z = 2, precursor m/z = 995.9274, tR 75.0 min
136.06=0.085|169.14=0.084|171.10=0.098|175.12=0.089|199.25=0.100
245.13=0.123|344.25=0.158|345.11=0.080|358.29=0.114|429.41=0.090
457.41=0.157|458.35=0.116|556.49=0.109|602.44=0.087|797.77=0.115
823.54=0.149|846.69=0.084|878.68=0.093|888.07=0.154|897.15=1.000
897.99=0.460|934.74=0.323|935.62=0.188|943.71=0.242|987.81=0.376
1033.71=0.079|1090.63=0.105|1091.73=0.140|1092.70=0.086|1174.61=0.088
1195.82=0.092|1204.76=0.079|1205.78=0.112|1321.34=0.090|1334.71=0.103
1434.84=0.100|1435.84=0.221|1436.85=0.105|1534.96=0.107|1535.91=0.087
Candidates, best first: {"VVPGMGEFGDRYFGTDDE": "uncertain, 60%"}
Neutral mass: 1989.840 Da
Labelled peaks: 136.06 (Imm-Y), 171.10 (a2), 199.25 (b2), 245.13 (y2-H2O), 888.07 (y16-H2O 2+), 897.15 (y16 2+), 987.81 (precursor-NH3 2+), 1174.61 (y10), 1321.34 (y11)

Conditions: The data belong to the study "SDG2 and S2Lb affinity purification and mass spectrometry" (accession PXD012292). Species: Arabidopsis thaliana. The sample: material: seedlings; time: 10 days old. The digestion used trypsin. Source instrument: Orbitrap Fusion. Expect fragment mass errors of up to 0.5 m/z.